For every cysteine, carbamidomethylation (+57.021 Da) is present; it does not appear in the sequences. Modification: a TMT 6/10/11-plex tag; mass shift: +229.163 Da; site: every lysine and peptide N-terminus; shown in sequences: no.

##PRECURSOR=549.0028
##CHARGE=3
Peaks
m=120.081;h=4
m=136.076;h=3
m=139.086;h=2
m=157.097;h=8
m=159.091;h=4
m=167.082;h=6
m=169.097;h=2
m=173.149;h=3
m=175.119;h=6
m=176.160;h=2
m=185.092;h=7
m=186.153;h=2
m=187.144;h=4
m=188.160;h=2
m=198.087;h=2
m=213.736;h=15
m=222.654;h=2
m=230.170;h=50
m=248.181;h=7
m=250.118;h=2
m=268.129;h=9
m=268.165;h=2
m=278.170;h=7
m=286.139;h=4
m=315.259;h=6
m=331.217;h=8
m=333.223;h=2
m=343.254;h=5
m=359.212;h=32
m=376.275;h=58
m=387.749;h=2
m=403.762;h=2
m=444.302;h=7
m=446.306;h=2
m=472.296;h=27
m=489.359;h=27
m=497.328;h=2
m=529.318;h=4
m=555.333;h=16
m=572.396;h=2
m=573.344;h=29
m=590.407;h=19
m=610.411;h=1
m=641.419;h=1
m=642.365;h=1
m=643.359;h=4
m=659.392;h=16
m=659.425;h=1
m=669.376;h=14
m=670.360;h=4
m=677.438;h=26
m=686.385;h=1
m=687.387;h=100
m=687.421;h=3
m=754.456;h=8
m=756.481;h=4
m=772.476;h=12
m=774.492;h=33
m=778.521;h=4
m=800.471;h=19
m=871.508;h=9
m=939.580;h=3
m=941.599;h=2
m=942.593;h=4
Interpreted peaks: 376.28 y1 +K, 489.36 y2 +I, 590.41 y3 +T, 677.44 y4 +S, 774.49 y5 +P, 387.75 y5²⁺, 359.21 b1 +E, 472.30 b2 +I, 573.34 b3 +T, 687.39 b4 +N, 800.47 b5 +L, 871.51 b6 +A, 572.40 y3-H2O, 659.43 y4-H2O, 756.48 y5-H2O, 555.33 b3-H2O, 669.38 b4-H2O, 670.36 b4-NH3, 331.22 a1, 444.30 a2, 659.39 a4, 772.48 a5, 157.10 int. PS-CO, 167.08 int. PS-H2O, 169.10 int. AP, 185.09 int. PS, 268.13 int. PST-H2O, 286.14 int. PST, 230.17 cleaved tag
Candidate: EITNLAPSTIK (80%); EITNLAPSTLK (15%)
Leucine and isoleucine cannot be told apart here.
Measured neutral mass: 1643.987 Da

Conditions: Conditions of this sample: organism: Eulimnogammarus verrucosus; material: whole body; setting: lake littoral, field collected. Proteolytic enzyme: trypsin. MS/MS acquired on Q Exactive HF. Where isotope peaks gave a fragment's charge, it was converted to its singly charged m/z.